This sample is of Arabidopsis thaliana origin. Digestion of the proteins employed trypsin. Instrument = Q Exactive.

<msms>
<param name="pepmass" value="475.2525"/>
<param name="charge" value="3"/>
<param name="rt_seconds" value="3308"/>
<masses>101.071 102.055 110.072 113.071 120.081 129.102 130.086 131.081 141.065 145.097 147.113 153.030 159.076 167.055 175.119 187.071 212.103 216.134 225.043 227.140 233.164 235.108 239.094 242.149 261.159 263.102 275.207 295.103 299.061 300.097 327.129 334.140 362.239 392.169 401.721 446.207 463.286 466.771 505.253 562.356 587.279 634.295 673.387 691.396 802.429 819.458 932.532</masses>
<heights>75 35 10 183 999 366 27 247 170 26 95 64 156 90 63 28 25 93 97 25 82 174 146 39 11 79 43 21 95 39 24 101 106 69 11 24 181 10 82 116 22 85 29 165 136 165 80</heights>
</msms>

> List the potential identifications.
- GTADFLQEVTSKK (confident, 99%)

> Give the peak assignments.
101.071	immonium Q
102.055	immonium E
120.081	immonium F
129.102	y1-H2O
130.086	y1-NH3
131.081	a2
141.065	b2-H2O
147.113	y1
159.076	b2
187.071	int AD
212.103	b3-H2O
216.134	int SK
233.164	int FL-CO
235.108	int DF-CO
242.149	int LQ
261.159	int FL
263.102	int DF
275.207	y2
327.129	b4-H2O
334.140	int ADF
362.239	y3
401.721	y7-NH3^2+
463.286	y4
466.771	y8^2+
562.356	y5
587.279	b6-H2O
673.387	y6-H2O
691.396	y6
802.429	y7-NH3
819.458	y7
932.532	y8